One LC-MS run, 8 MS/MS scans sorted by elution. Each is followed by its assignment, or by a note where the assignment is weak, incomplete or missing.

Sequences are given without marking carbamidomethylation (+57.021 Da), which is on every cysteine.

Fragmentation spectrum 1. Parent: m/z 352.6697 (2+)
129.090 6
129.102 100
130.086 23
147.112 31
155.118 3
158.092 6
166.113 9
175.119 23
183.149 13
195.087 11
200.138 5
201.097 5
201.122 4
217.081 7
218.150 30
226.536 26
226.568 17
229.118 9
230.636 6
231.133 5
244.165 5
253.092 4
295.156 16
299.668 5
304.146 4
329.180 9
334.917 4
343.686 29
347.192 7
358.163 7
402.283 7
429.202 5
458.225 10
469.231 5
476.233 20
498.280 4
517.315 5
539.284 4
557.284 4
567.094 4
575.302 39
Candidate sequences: unidentified
Observed mass: 703.325 Da

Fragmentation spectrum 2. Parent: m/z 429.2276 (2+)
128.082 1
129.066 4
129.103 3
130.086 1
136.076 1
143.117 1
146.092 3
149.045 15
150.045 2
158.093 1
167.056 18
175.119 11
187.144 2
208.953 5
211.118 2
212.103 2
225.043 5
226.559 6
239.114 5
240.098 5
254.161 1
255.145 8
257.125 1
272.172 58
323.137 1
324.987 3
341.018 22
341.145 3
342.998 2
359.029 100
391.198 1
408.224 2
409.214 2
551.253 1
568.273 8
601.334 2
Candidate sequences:
1. QQTIDPR [35%]
Observed mass: 856.441 Da
Interpreted peaks:
128.082 1 ?
129.066 4 ?
129.103 3 ?
130.086 1 ?
136.076 1 ?
143.117 1 ?
146.092 3 ?
149.045 15 ?
150.045 2 ?
158.093 1 y1-NH3
167.056 18 ?
175.119 11 y1
187.144 2 ?
208.953 5 ?
211.118 2 ?
212.103 2 ?
225.043 5 ?
226.559 6 ?
239.114 5 b2-H2O
240.098 5 b2-NH3
254.161 1 y2-H2O
255.145 8 y2-NH3
257.125 1 b2
272.172 58 y2
323.137 1 ?
324.987 3 ?
341.018 22 ?
341.145 3 b3-NH3
342.998 2 ?
359.029 100 ?
391.198 1 ?
408.224 2 ?
409.214 2 ?
551.253 1 ?
568.273 8 b5-H2O
601.334 2 y5

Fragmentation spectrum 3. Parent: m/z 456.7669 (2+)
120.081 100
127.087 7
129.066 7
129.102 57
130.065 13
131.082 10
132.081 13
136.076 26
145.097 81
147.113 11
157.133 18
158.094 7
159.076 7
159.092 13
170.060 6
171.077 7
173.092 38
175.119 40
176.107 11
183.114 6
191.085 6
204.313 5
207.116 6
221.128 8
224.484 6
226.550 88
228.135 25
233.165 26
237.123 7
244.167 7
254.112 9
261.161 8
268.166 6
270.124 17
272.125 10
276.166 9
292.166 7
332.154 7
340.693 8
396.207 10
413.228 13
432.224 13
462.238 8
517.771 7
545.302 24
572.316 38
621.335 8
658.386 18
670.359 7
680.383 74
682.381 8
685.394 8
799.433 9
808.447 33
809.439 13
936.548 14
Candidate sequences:
1. LNLPSNVR [70%]
Observed mass: 911.519 Da
Interpreted peaks:
120.081 100 ?
127.087 7 ?
129.066 7 ?
129.102 57 ?
130.065 13 ?
131.082 10 ?
132.081 13 ?
136.076 26 ?
145.097 81 ?
147.113 11 ?
157.133 18 ?
158.094 7 y1-NH3
159.076 7 ?
159.092 13 ?
170.060 6 ?
171.077 7 ?
173.092 38 ?
175.119 40 y1
176.107 11 ?
183.114 6 ?
191.085 6 ?
204.313 5 ?
207.116 6 ?
221.128 8 ?
224.484 6 ?
226.550 88 ?
228.135 25 b2
233.165 26 ?
237.123 7 ?
244.167 7 ?
254.112 9 ?
261.161 8 ?
268.166 6 ?
270.124 17 ?
272.125 10 ?
276.166 9 ?
292.166 7 ?
332.154 7 ?
340.693 8 ?
396.207 10 ?
413.228 13 ?
432.224 13 ?
462.238 8 ?
517.771 7 ?
545.302 24 ?
572.316 38 y5
621.335 8 b6-H2O
658.386 18 ?
670.359 7 ?
680.383 74 ?
682.381 8 ?
685.394 8 y6
799.433 9 y7
808.447 33 ?
809.439 13 ?
936.548 14 ?

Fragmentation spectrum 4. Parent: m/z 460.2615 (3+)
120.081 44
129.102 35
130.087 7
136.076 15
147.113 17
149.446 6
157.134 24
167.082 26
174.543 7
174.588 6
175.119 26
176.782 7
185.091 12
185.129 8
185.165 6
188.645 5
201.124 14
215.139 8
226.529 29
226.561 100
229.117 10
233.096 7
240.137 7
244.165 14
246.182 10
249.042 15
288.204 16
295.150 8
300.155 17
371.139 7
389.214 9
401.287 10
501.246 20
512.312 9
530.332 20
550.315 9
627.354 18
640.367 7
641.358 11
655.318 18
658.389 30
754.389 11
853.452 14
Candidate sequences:
1. IADLIVVHEKQN [90%]
Precursor mass error: +0.8 ppm | Observed mass: 1377.763 Da | Residues whose order the peaks leave open: I1-A2, H8-E9, K10-N12
Interpreted peaks:
120.081 44 ?
129.102 35 ?
130.087 7 ?
136.076 15 ?
147.113 17 ?
149.446 6 ?
157.134 24 a2
167.082 26 ?
174.543 7 ?
174.588 6 ?
175.119 26 ?
176.782 7 ?
185.091 12 ?
185.129 8 b2
185.165 6 ?
188.645 5 ?
201.124 14 ?
215.139 8 ?
226.529 29 ?
226.561 100 ?
229.117 10 ?
233.096 7 ?
240.137 7 ?
244.165 14 ?
246.182 10 ?
249.042 15 ?
288.204 16 ?
295.150 8 ?
300.155 17 b3
371.139 7 ?
389.214 9 y3
401.287 10 ?
501.246 20 ?
512.312 9 ?
530.332 20 ?
550.315 9 ?
627.354 18 ?
640.367 7 ?
641.358 11 ?
655.318 18 y5
658.389 30 ?
754.389 11 y6
853.452 14 y7

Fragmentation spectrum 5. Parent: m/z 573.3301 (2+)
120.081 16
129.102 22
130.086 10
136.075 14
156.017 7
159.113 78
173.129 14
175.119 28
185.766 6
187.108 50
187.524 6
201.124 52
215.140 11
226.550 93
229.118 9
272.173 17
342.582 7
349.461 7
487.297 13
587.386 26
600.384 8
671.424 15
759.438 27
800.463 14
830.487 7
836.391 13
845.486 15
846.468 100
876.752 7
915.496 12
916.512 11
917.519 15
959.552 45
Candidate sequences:
1. SVISGDSLVLR [95%]
Precursor mass error: +0.4 ppm | Observed mass: 1144.646 Da | Residues whose order the peaks leave open: S1-V2, G5-D6, S7-L10
Interpreted peaks:
120.081 16 ?
129.102 22 ?
130.086 10 ?
136.075 14 ?
156.017 7 ?
159.113 78 a2
173.129 14 int IS-CO
175.119 28 y1
185.766 6 ?
187.108 50 b2
187.524 6 ?
201.124 52 int IS
215.140 11 ?
226.550 93 ?
229.118 9 ?
272.173 17 ?
342.582 7 ?
349.461 7 ?
487.297 13 ?
587.386 26 y5
600.384 8 ?
671.424 15 ?
759.438 27 y7
800.463 14 ?
830.487 7 ?
836.391 13 ?
845.486 15 ?
846.468 100 y8
876.752 7 ?
915.496 12 ?
916.512 11 ?
917.519 15 ?
959.552 45 y9
Further peaks fit a co-eluting peptide: DLDEAIALQR/2 at m/z 572.30, with b2 229.118, y4 487.297, y5 600.384, y6 671.424, y7 800.463, y8 915.496

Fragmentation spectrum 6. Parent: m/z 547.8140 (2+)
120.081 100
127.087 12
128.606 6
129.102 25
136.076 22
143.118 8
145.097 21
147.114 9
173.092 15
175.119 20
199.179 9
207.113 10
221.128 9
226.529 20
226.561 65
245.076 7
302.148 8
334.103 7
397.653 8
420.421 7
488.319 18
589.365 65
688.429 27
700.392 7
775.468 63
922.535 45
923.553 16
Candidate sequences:
1. ATFSVTLISR [98%]
Precursor mass error: +0.3 ppm | Observed mass: 1093.613 Da | Residues whose order the peaks leave open: A1-T2, L7-S9
Interpreted peaks:
120.081 100 imm F
127.087 12 ?
128.606 6 ?
129.102 25 ?
136.076 22 ?
143.118 8 ?
145.097 21 a2
147.114 9 ?
173.092 15 b2
175.119 20 y1
199.179 9 ?
207.113 10 ?
221.128 9 ?
226.529 20 ?
226.561 65 ?
245.076 7 ?
302.148 8 b3-H2O
334.103 7 ?
397.653 8 ?
420.421 7 ?
488.319 18 y4
589.365 65 y5
688.429 27 y6
700.392 7 ?
775.468 63 y7
922.535 45 y8
923.553 16 ?

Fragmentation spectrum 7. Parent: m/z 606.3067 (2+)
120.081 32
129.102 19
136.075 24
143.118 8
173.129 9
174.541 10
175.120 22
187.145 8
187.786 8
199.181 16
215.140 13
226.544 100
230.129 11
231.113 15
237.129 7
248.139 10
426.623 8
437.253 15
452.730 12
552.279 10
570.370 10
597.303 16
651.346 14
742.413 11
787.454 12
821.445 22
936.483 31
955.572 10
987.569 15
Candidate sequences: no reliable match
Observed mass: 1210.599 Da

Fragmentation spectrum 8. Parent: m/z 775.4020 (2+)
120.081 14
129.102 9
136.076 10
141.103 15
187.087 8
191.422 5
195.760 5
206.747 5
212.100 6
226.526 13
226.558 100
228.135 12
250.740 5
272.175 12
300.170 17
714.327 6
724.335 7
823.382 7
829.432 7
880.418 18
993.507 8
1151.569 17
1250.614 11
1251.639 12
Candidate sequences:
1. LWVGTLGVGTDEFR [90%]
Precursor mass error: -2.7 ppm | Observed mass: 1548.789 Da | Residues whose order the peaks leave open: L1-W2, G4-T5, G9-R14
Interpreted peaks:
120.081 14 imm F
129.102 9 ?
136.076 10 ?
141.103 15 ?
187.087 8 ?
191.422 5 ?
195.760 5 ?
206.747 5 ?
212.100 6 ?
226.526 13 ?
226.558 100 ?
228.135 12 ?
250.740 5 ?
272.175 12 a2
300.170 17 b2
714.327 6 ?
724.335 7 y6
823.382 7 y7
829.432 7 ?
880.418 18 y8
993.507 8 y9
1151.569 17 y11
1250.614 11 y12
1251.639 12 ?

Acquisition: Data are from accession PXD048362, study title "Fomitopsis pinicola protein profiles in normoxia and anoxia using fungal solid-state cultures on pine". Material from Fomitopsis pinicola was analysed. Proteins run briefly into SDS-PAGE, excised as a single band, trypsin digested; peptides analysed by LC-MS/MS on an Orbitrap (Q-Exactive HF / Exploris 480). enzyme=trypsin. Measured on Orbitrap Exploris 480.